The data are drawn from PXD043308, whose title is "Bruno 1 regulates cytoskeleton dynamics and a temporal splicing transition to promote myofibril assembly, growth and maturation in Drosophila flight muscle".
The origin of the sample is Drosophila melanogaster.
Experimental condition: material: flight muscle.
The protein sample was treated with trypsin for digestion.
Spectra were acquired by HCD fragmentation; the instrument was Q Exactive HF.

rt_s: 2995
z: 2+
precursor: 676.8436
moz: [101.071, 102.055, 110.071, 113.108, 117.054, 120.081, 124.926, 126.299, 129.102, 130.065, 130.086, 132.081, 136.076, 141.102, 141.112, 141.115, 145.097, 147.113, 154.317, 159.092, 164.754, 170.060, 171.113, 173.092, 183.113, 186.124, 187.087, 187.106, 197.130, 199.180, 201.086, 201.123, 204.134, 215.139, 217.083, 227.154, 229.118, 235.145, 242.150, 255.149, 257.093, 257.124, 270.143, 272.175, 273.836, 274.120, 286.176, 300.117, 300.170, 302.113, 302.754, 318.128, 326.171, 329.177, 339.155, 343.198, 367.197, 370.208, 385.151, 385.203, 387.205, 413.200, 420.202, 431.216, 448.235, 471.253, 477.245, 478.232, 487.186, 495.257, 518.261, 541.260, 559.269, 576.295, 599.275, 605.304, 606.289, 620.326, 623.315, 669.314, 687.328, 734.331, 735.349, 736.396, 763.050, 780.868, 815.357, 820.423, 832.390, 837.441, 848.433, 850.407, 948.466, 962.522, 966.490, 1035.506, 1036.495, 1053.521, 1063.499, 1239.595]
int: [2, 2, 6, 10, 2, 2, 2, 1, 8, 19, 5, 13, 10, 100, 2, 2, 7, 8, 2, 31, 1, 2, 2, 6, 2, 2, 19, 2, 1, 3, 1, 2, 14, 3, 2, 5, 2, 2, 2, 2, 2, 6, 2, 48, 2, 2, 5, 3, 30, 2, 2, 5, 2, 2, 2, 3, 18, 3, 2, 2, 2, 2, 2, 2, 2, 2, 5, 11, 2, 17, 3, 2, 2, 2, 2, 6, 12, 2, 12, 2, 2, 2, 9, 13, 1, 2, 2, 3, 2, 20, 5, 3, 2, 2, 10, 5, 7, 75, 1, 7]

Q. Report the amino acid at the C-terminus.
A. Lysine (K).

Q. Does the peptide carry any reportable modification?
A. No, none to report.

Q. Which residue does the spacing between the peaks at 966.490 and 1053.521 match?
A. The separation is 87.031, consistent with serine (S) at residue mass 87.032.

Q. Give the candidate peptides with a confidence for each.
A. IWSETLQQYGK
Estimated probability: 0.99
Competing matches: -

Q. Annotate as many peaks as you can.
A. 101.071 = imm. Q, 102.055 = imm. E, 129.102 = y1-H2O, 130.086 = y1-NH3, 136.076 = imm. Y, 147.113 = y1, 159.092 = imm. W, 186.124 = y2-H2O, 187.106 = y2-NH3, 197.130 = int. TL-H2O, 204.134 = y2, 215.139 = int. TL, 217.083 = int. SE, 242.150 = int. LQ, 257.124 = int. QQ, 272.175 = a2, 274.120 = int. WS, 300.117 = int. SET-H2O, 300.170 = b2, 318.128 = int. SET, 343.198 = int. TLQ, 367.197 = y3, 370.208 = int. LQQ, 387.205 = b3, 431.216 = int. SETL, 471.253 = int. TLQQ, 477.245 = y4-H2O, 478.232 = y4-NH3, 495.257 = y4, 518.261 = y9-H2O++, 599.275 = b5-H2O, 606.289 = y5-NH3, 623.315 = y5, 736.396 = y6, 820.423 = y7-NH3, 837.441 = y7, 966.490 = y8, 1035.506 = y9-H2O, 1036.495 = y9-NH3, 1053.521 = y9, 1239.595 = y10

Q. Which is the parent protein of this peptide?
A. RH24570p (CG2907, Q8IGG7), residues 86 to 96 (other genes whose proteins hold it: 1).

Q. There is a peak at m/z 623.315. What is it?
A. The peak at m/z 623.315 is assigned to y5, which represents the last 5 residues (QQYGK), charge 1+.

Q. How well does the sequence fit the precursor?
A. A theoretical m/z of 676.8459 puts the error at -3.4 ppm.